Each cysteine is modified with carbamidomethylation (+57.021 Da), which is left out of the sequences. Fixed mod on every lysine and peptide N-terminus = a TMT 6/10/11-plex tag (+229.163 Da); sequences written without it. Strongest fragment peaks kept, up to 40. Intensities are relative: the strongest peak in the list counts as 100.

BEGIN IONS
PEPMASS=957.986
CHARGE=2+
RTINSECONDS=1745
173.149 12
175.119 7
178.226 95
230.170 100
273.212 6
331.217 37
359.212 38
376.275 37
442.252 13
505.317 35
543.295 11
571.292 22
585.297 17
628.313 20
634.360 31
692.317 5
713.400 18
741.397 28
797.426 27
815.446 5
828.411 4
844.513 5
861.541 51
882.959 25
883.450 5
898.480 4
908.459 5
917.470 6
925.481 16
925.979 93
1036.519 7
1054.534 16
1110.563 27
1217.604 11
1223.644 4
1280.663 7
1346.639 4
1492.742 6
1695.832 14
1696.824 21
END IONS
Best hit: EM[+15.9949]EGLGQQYEEK
How sure: 0.90
Theoretical neutral mass: 1913.9446 Da; Matched intensity: 66%; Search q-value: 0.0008; Taxon: Rattus norvegicus; Observed mass: 1913.957 Da
Ion assignments: 230.170 [intact tag] | 331.217 [a1+] | 359.212 [b1+] | 376.275 [y1+] | 442.252 [b2-CH4SO+] | 505.317 [y2+] | 571.292 [b3-CH4SO+] | 628.313 [b4-CH4SO+] | 634.360 [y3+] | 692.317 [b4+] | 741.397 [b5-CH4SO+] | 797.426 [y4+] | 908.459 [y5-NH3+] | 925.481 [y5+] | 925.979 [precursor-CH4SO++] | 1036.519 [y6-NH3+] | 1054.534 [b8-CH4SO+] | 1110.563 [y7+] | 1217.604 [b9-CH4SO+] | 1223.644 [y8+] | 1280.663 [y9+] | 1346.639 [b10-CH4SO+] | 1492.742 [y11-CH4SO+]

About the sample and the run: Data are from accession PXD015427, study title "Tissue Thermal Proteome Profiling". Organism of origin: Rattus norvegicus. Digested with trypsin. The instrument was Q Exactive, and the fragmentation method was HCD.